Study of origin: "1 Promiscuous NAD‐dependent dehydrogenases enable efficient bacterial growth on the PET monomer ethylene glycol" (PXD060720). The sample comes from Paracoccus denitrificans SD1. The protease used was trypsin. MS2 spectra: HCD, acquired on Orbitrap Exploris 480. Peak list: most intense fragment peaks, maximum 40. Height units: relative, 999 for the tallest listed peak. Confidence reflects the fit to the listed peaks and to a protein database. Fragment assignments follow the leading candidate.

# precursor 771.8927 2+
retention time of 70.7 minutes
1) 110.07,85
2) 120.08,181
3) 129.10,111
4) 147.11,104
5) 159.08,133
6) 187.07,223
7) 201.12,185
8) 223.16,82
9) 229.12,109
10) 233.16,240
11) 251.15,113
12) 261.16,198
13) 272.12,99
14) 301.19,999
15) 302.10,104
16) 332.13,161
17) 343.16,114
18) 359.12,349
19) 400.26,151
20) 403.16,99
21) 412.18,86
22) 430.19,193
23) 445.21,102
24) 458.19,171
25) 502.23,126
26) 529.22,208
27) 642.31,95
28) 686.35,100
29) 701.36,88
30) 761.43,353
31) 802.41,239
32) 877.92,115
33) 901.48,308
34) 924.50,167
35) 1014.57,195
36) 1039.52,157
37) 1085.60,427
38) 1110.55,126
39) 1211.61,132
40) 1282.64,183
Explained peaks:
y(1) +K: 147.11
y(3) +PG: 301.19
y(4) +V: 400.26
y(6) +WD: 701.36
y(7) +T: 802.41
y(8) +V: 901.48
y(9) +I: 1014.57
y(10) +A: 1085.60
b(2) +DA: 187.07
b(3) +D: 302.10
b(4) +G: 359.12
b(5) +V: 458.19
b(6) +A: 529.22
b(7) +I: 642.31
y(1)-H2O: 129.10
a(2): 159.08
a(5): 430.19
VT internal: 201.12
DGV internal: 272.12
ADGV internal: 343.16
TWD internal: 403.16
VTWD internal: 502.23
Proposed peptides:
1. DADGVAIVTWDVPGK	0.99
Modified residues: none
Molecular formula: C69H107N17O23
Calculated mass: 1541.7726 Da
Error: -1.1 ppm
Source protein: 3-hydroxyacyl-CoA dehydrogenase (Pden_2871, A1B611)
Organism: Paracoccus denitrificans
Order not fixed by the main ion series: D1-A2, W10-D11, P13-G14